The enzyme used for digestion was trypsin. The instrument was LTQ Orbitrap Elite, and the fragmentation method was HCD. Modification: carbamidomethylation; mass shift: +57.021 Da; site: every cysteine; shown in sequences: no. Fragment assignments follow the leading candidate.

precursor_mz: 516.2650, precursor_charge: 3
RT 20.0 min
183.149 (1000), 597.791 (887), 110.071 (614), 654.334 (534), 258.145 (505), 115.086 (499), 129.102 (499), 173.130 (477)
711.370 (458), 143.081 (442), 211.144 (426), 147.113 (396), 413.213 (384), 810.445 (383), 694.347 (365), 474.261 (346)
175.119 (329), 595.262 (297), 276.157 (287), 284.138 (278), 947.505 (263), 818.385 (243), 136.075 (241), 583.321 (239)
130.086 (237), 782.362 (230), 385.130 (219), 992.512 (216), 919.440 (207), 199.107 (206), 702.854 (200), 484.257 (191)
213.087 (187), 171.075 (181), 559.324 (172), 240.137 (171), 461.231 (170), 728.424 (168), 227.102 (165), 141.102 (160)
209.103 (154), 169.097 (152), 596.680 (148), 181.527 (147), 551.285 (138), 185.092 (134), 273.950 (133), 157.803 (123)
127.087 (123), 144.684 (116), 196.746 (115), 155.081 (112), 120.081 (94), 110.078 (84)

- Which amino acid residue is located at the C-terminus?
  Lysine, symbol K.

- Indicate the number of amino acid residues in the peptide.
  It contains 14 residues.

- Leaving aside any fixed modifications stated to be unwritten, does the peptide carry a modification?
  Negative.

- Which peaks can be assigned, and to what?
  183.149 [int PI-CO], 597.791 [y10^2], 110.071 [imm. H], 654.334 [y11^2], 258.145 [y2-H2O], 115.086 [a2], 129.102 [y1-H2O], 711.370 [y6], 143.081 [b2], 211.144 [int PI], 147.113 [y1], 413.213 [y3], 810.445 [y7], 694.347 [y6-NH3], 474.261 [y8^2], 595.262 [int PISCH], 276.157 [y2], 947.505 [y8], 818.385 [b8-H2O], 583.321 [y5], 130.086 [y1-NH3], 385.130 [int SCH], 702.854 [y12^2], 484.257 [y4], 240.137 [b3], 141.102 [int AP-CO], 209.103 [int AH], 169.097 [int AP]

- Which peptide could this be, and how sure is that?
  {"AAPISCHVQVAHEK": "near certain"}

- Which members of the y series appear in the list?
  y1, y2, y3, y4, y5, y6, y7, y8, y10, y11 and y12.